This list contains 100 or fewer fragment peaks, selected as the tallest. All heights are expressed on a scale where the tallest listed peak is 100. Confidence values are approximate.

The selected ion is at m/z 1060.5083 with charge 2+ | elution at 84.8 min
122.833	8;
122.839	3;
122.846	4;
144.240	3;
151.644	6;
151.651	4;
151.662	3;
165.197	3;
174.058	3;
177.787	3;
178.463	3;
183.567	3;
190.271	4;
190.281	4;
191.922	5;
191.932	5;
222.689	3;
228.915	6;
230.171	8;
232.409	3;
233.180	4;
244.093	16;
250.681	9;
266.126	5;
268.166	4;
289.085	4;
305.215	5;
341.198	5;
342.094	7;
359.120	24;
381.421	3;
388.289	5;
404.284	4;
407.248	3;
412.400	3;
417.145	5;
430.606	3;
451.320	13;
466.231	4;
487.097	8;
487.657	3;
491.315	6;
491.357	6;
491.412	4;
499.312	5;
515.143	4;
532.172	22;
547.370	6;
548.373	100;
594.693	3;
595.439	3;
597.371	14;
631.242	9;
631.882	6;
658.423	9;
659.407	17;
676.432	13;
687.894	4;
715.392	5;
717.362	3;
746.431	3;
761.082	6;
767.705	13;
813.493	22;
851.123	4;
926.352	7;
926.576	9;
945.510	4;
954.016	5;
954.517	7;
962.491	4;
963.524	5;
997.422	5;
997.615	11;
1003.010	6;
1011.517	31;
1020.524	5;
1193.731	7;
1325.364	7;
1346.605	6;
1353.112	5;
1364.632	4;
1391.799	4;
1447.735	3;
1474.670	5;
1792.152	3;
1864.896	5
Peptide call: [Acetyl]-MDQDVES[Phospho]PVAIHQPK[TMTpro] (confidence 0.99)
Modifications: acetylation on the N-terminus, phosphorylation on S7 and a TMTpro tag on K15
Chemical formula: C82[13C]7H144N21[15N]2O32PS
Calculated mass: 2118.9982 Da
Explained intensity: 57%
Cleavages seen: 12 of 14
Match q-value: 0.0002
Protein match: G protein-activated inward rectifier potassium channel 2 (Kcnj6, P48542)
Organism: Mus musculus
Residues whose order the peaks leave open: E6-S7, P8-V9
Annotation: b1 = 174.058; internal DQ = 244.093; internal HQ = 266.126; internal PVA = 268.166; b2 = 289.085; tag ion = 305.215; internal DQD = 359.120; b3 = 417.145; y1 = 451.320; b4-NH3 = 515.143; b4 = 532.172; y2 = 548.373; y8 2+ = 597.371; b5 = 631.242; y9-H3PO4 2+ = 631.882; y3-H2O = 658.423; y3-NH3 = 659.407; y3 = 676.432; y4 = 813.493; b8-H3PO4 = 926.352; y5 = 926.576; y6 = 997.615; parent-H3PO4 2+ = 1011.517; y8 = 1193.731; b12-H3PO4 = 1346.605; y10-H3PO4 = 1391.799; b13-H3PO4 = 1474.670

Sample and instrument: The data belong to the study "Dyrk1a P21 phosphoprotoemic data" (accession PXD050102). Source organism: Mus musculus. Proteins were subjected to digestion with trypsin. Instrument = Orbitrap Fusion; fragmentation = HCD.